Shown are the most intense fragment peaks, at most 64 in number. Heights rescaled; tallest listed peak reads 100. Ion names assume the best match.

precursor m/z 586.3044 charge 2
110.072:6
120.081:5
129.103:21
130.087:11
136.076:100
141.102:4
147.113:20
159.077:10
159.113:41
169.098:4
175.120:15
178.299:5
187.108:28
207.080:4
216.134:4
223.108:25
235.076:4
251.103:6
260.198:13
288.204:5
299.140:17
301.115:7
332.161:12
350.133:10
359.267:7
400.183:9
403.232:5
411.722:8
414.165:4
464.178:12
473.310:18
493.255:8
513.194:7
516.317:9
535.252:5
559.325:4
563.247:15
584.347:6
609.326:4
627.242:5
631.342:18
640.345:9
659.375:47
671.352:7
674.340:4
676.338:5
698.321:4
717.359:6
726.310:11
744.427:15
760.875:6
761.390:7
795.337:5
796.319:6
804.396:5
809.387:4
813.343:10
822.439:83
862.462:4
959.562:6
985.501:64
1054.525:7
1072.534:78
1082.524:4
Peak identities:
| m/z | ion |
|---|---|
| 129.103 | y1-H2O |
| 130.087 | y1-NH3 |
| 136.076 | immonium Y |
| 147.113 | y1 |
| 159.113 | a2 |
| 169.098 | b2-H2O |
| 187.108 | b2 |
| 223.108 | internal SY-CO |
| 251.103 | internal SY |
| 260.198 | y2 |
| 301.115 | internal E(cam)N |
| 332.161 | b3-H2O |
| 350.133 | internal YE(cam) |
| 359.267 | y3 |
| 400.183 | internal E(cam)NV |
| 411.722 | y6(2+) |
| 414.165 | internal SYY |
| 464.178 | internal YE(cam)N |
| 473.310 | y4 |
| 493.255 | y7(2+) |
| 563.247 | internal YE(cam)NV |
| 627.242 | internal YYE(cam)N |
| 659.375 | y5 |
| 795.337 | b6-H2O |
| 796.319 | b6-NH3 |
| 813.343 | b6 |
| 822.439 | y6 |
| 985.501 | y7 |
| 1054.525 | y8-H2O |
| 1072.534 | y8 |
Suggested sequence: VSYYE(cam)NVIK
Conf.: probable
Modified residues: carbamidomethylation on E5
Mass error: +1.8 ppm
Bond coverage: 8 of 8
Protein's organism: Homo sapiens

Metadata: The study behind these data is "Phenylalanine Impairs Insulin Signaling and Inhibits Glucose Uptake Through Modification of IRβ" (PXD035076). The biological source of the sample is Homo sapiens. The study asks whether phenylalanine impairs insulin signalling by modifying the insulin receptor. FLAG-tagged insulin receptor was expressed in HepG2 cells grown without or with methyl-phenylalanine, immunoprecipitated and analysed by LC-MS/MS to detect phenylalanylation of lysine 1057/1079 of the receptor beta chain. Sample details: strain: HepG2; material: cells; genotype: ectopic expression of FLAG-tagged insulin receptor; extract: anti-FLAG immunoprecipitation of insulin receptor, on-bead trypsin digest. Protein digestion was performed with trypsin. Mass spectrometer Orbitrap Fusion Lumos, fragmentation HCD.